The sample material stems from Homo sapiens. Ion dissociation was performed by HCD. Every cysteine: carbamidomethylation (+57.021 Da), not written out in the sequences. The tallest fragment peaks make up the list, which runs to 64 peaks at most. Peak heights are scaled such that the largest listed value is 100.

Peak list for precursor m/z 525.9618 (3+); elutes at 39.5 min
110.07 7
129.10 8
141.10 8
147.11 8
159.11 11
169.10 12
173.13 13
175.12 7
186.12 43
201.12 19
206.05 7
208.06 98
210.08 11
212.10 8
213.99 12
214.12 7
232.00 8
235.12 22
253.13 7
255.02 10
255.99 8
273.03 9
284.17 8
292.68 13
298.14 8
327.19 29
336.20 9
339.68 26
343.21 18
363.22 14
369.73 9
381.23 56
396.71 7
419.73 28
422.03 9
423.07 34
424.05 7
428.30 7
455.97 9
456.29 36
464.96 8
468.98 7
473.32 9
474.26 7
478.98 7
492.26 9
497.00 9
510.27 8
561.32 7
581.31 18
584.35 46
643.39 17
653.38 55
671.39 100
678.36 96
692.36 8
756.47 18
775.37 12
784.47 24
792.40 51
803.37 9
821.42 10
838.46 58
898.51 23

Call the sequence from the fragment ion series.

The precursor ion (m/z 525.9618, charge 3+) has a neutral mass of 1574.864 Da.

We read the y series from the C-terminus, starting from water plus a proton (19.018):
y1 147.11: +128.09 = K
y2 284.17: +137.06 = H
y3 381.23: +97.06 = P
y4 510.27: +129.04 = E
y5 581.31: +71.04 = A
y6 678.36: +97.05 = P
y7 792.40: +114.04 = N
Mass difference, last y ion to MH+: 783.47 = an unresolved gap

The b ions, taken from the N-terminus, build up from a proton (1.007):
b ion 343.21: +342.20 = an unresolved gap
b ion 456.29: +113.08 = L/I
b ion 584.35: +128.06 = Q
b ion 671.39: +87.04 = S
b ion 784.47: +113.08 = L/I
b ion 898.51: +114.04 = N

These singly charged ions give only part of the sequence: <342.20>LQSLNPAEPHK. Any L could be I.

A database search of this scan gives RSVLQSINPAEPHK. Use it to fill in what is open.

342.20 = RSV (calculated 342.202)
Whole peptide: calculated 1574.853 Da, measured 1574.864.

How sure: 0.99
Identified fragments:
ion	m/z
Imm-H	110.07
y1-H2O+	129.10
internal PA-CO	141.10
y1+	147.11
internal PA	169.10
internal SI-CO	173.13
internal SI	201.12
internal NP	212.10
internal PH	235.12
y2+	284.17
b5++	292.68
internal PAE	298.14
b6-H2O++	327.19
b6++	336.20
y6++	339.68
b3+	343.21
y3-H2O+	363.22
y3+	381.23
y7++	396.71
a4+	428.30
b4+	456.29
y4-H2O+	492.26
y4+	510.27
y5+	581.31
b5+	584.35
a6+	643.39
b6-H2O+	653.38
b6+	671.39
y6+	678.36
a7+	756.47
y7-NH3+	775.37
b7+	784.47
y7+	792.40
b8+	898.51